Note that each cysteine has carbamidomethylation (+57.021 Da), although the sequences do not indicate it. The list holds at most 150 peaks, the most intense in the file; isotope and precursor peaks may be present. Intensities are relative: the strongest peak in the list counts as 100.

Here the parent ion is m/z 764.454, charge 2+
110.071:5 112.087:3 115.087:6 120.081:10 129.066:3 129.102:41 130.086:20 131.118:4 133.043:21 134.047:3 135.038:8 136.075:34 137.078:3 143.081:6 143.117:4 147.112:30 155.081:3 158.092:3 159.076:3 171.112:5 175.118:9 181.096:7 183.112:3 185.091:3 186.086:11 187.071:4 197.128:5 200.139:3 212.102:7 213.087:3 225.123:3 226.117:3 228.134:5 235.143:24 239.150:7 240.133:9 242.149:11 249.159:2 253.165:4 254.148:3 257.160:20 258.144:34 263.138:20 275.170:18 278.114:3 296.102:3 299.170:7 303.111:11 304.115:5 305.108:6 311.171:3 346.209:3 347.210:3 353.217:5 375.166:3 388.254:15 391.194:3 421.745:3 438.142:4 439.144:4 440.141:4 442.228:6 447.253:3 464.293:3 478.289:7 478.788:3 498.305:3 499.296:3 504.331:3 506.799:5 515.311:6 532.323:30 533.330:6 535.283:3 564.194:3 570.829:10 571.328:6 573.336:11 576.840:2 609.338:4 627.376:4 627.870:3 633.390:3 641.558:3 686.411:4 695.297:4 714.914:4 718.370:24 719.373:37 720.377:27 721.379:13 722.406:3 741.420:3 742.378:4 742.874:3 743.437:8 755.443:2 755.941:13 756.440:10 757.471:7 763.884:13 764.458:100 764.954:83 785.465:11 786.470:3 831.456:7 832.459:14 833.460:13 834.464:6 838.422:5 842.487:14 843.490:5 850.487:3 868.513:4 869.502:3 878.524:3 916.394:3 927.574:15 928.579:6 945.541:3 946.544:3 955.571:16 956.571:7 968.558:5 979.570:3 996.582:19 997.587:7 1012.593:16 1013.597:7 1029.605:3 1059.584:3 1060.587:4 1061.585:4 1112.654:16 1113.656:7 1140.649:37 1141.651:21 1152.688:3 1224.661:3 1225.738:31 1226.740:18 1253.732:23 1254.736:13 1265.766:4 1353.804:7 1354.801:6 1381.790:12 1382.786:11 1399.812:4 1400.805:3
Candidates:
1) VYLRPGVGIGQLQK: 99%
Modifications: none | Formula: C70H118N20O18 | Calculated mass: 1526.8933 Da | Matched intensity: 55% | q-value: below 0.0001 | Source protein: 40S ribosomal protein S19 (PTTT1_LOCUS40327, A0A8J9X714) | Organism: Phaeodactylum tricornutum | Observed mass: 1526.893 Da
Assigned peaks: imm(R-NH3) (112.09); y1-H2O (129.10); y1-NH3 (130.09); imm(Y) (136.08); imm(Y) isotope (137.08); int(GI-CO) (143.12); y1 (147.11); int(PG) (155.08); int(GQ-CO) (158.09); int(GI) (171.11); int(GQ) (186.09); int(GIG) (228.13); a2 (235.14); int(QL) (242.15); int(PGV) (254.15); y2-H2O (257.16); y2-NH3 (258.14); b2 (263.14); y2 (275.17); int(IGQ) (299.17); int(PGVG) (311.17); y3 (388.25); b8^2 (421.75); b9^2 (478.29); b9^2 isotope (478.79); y4-H2O (498.31); a4 (504.33); b10^2 (506.80); b4 (532.32); b4 isotope (533.33); b11^2 (570.83); b11^2 isotope (571.33); y5 (573.34); y11^2 (576.84); b12^2 (627.38); y12^2 (633.39); y6 (686.41); y13^2 (714.91); y7 (743.44); p-H2O^2 (755.44); p-NH3^2 (755.94); p-NH3^2 isotope (756.44); a7 (757.47); b7 (785.47); b7 isotope (786.47); b8 (842.49); b8 isotope (843.49); a9 (927.57); a9 isotope (928.58); b9 (955.57); b9 isotope (956.57); y10 (996.58); y10 isotope (997.59); b10 (1012.59); b10 isotope (1013.60); a11 (1112.65); a11 isotope (1113.66); b11 (1140.65); b11 isotope (1141.65); y11 (1152.69); a12 (1225.74); a12 isotope (1226.74); b12 (1253.73); b12 isotope (1254.74); y12 (1265.77); a13 (1353.80); a13 isotope (1354.80); b13 (1381.79); b13 isotope (1382.79)

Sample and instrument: Source species: Phaeodactylum tricornutum. Peptides were generated by digestion with trypsin. The instrument used was Q Exactive Plus.